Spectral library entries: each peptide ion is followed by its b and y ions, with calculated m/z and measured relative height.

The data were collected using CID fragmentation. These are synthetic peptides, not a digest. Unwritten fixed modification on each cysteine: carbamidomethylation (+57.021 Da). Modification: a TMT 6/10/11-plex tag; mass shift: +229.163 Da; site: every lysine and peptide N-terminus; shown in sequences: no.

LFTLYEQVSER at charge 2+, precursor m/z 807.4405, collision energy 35
304.162 / 3 [y2],
343.254 / 59 [b1],
374.185 / 6 [y6^2],
391.194 / 7 [y3],
455.717 / 3 [y7^2],
490.323 / 48 [b2],
512.259 / 4 [y8^2],
591.370 / 43 [b3],
618.321 / 57 [y5],
636.317 / 3 [y10^2],
704.454 / 70 [b4],
747.363 / 27 [y6],
867.518 / 47 [b5],
910.427 / 59 [y7],
996.560 / 65 [b6],
1023.511 / 44 [y8],
1124.558 / 99 [y9],
1223.687 / 27 [b8],
1271.627 / 100 [y10],
1310.719 / 7 [b9],
1439.762 / 18 [b10]

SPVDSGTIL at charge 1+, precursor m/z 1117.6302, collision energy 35
317.202 / 3 [b1],
513.323 / 9 [b3],
628.350 / 100 [b4],
715.382 / 12 [b5],
772.404 / 10 [b6],
801.435 / 16 [y8],
873.452 / 48 [b7],
986.536 / 77 [b8]

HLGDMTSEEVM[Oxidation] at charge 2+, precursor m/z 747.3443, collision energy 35
265.122 / 6 [y2],
367.229 / 2 [b1],
394.164 / 1 [y3],
442.729 / 1 [b6^2],
480.313 / 3 [b2],
486.245 / 2 [b7^2],
537.335 / 1 [b3],
550.766 / 8 [b8^2],
610.239 / 2 [y5],
615.287 / 100 [b9^2],
652.362 / 7 [b4],
664.821 / 70 [b10^2],
711.287 / 3 [y6],
783.402 / 4 [b5],
842.327 / 2 [y7],
884.450 / 5 [b6],
971.482 / 4 [b7],
1014.375 / 1 [y9],
1100.524 / 8 [b8],
1229.567 / 13 [b9],
1328.635 / 7 [b10]

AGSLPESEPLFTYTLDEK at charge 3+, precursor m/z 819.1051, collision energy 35
301.207 / 8 [b1],
358.229 / 8 [b2],
376.276 / 47 [y1],
417.742 / 5 [y5^2],
445.261 / 3 [b3],
499.274 / 7 [y6^2],
505.318 / 40 [y2],
549.798 / 22 [y7^2],
558.345 / 40 [b4],
620.345 / 100 [y3],
623.332 / 10 [y8^2],
655.398 / 5 [b5],
679.874 / 43 [y9^2],
728.400 / 35 [y10^2],
733.429 / 40 [y4],
784.440 / 28 [b6],
792.922 / 13 [y11^2],
834.477 / 58 [y5],
836.438 / 10 [y12^2],
871.472 / 8 [b7],
900.959 / 5 [y13^2],
949.485 / 7 [y14^2],
997.540 / 18 [y6],
1000.515 / 88 [b8],
1006.027 / 2 [y15^2],
1049.543 / 5 [y16^2],
1078.054 / 2 [y17^2],
1097.568 / 3 [b9],
1098.588 / 20 [y7],
1210.652 / 17 [b10],
1245.656 / 7 [y8],
1357.720 / 13 [b11],
1358.740 / 7 [y9],
1455.793 / 3 [y10],
1458.768 / 2 [b12]

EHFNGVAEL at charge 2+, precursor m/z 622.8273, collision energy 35
332.182 / 2 [y3],
379.195 / 4 [b4^2],
407.706 / 20 [b5^2],
443.725 / 24 [y8^2],
457.240 / 30 [b6^2],
492.759 / 43 [b7^2],
496.272 / 4 [b2],
557.280 / 100 [b8^2],
602.314 / 1 [y6],
643.340 / 4 [b3],
749.383 / 1 [y7],
757.383 / 5 [b4],
814.405 / 2 [b5],
913.473 / 15 [b6],
984.510 / 6 [b7]

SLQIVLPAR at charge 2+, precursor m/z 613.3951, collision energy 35
175.119 / 5 [y1],
317.202 / 22 [b1],
343.209 / 25 [y3],
430.286 / 19 [b2],
455.298 / 1 [y8^2],
456.293 / 20 [y4],
555.361 / 28 [y5],
558.345 / 40 [b3],
668.445 / 25 [y6],
671.429 / 48 [b4],
770.497 / 73 [b5],
796.504 / 39 [y7],
883.581 / 100 [b6],
909.588 / 25 [y8],
980.634 / 2 [b7],
1051.671 / 24 [b8]

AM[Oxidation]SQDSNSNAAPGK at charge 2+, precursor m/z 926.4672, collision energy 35
301.207 / 3 [b1],
376.276 / 10 [y1],
433.297 / 3 [y2],
448.243 / 1 [b2],
530.350 / 100 [y3],
601.387 / 17 [y4],
663.333 / 5 [b4],
672.424 / 9 [y5],
702.849 / 2 [y12^2],
778.360 / 37 [b5],
786.467 / 5 [y6],
865.392 / 7 [b6],
873.499 / 9 [y7],
979.435 / 4 [b7],
987.542 / 4 [y8],
1066.467 / 3 [b8],
1074.574 / 51 [y9],
1180.510 / 6 [b9],
1189.601 / 6 [y10],
1251.547 / 15 [b10],
1317.660 / 1 [y11],
1322.584 / 49 [b11],
1404.692 / 3 [y12],
1476.659 / 2 [b13],
1551.727 / 2 [y13]

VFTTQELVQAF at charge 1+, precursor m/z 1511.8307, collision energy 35
476.307 / 2 [b2],
577.355 / 3 [b3],
678.402 / 4 [b4],
806.461 / 11 [b5],
935.504 / 42 [b6],
1048.588 / 67 [b7],
1147.656 / 100 [b8],
1275.715 / 81 [b9],
1346.752 / 86 [b10]

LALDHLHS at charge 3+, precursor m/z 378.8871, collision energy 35
243.109 / 11 [y2],
247.130 / 54 [y4^2],
304.643 / 20 [y5^2],
343.254 / 11 [b1],
356.193 / 19 [y3],
361.185 / 24 [y6^2],
390.234 / 40 [b5^2],
396.704 / 2 [y7^2],
414.291 / 68 [b2],
446.776 / 24 [b6^2],
493.252 / 26 [y4],
515.306 / 100 [b7^2],
527.375 / 30 [b3],
608.279 / 25 [y5],
642.402 / 47 [b4],
779.461 / 5 [b5],
792.400 / 1 [y7],
892.545 / 14 [b6]

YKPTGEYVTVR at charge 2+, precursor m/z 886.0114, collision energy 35
375.235 / 1 [y3],
393.234 / 11 [b1],
474.303 / 4 [y4],
503.310 / 7 [b5^2],
511.269 / 4 [y9^2],
567.832 / 17 [b6^2],
637.367 / 61 [y5],
649.363 / 38 [b7^2],
689.898 / 37 [y10^2],
698.897 / 28 [b8^2],
749.421 / 75 [b9^2],
750.491 / 64 [b2],
766.409 / 8 [y6],
798.956 / 32 [b10^2],
823.431 / 25 [y7],
847.544 / 14 [b3],
924.479 / 8 [y8],
1005.613 / 5 [b5],
1021.531 / 100 [y9],
1134.656 / 40 [b6],
1297.719 / 9 [b7],
1378.789 / 28 [y10],
1396.788 / 13 [b8],
1497.835 / 5 [b9],
1596.904 / 24 [b10]

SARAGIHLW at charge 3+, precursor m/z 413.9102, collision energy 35
205.097 / 14 [y1],
272.674 / 1 [b3^2],
308.192 / 11 [b4^2],
318.181 / 16 [y2],
336.703 / 2 [b5^2],
388.239 / 1 [b2],
393.245 / 10 [b6^2],
461.775 / 92 [b7^2],
462.264 / 46 [y8^2],
518.317 / 100 [b8^2]

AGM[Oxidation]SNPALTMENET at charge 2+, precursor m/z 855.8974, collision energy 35
363.151 / 5 [y3],
492.194 / 3 [y4],
505.264 / 3 [b3],
592.296 / 3 [b4],
623.234 / 20 [y5],
706.339 / 49 [b5],
724.282 / 48 [y6],
803.392 / 2 [b6],
837.366 / 23 [y7],
874.429 / 20 [b7],
987.513 / 100 [b8],
1005.456 / 30 [y9],
1088.561 / 48 [b9],
1119.499 / 3 [y10],
1219.601 / 20 [b10],
1348.644 / 15 [b11],
1462.687 / 5 [b12]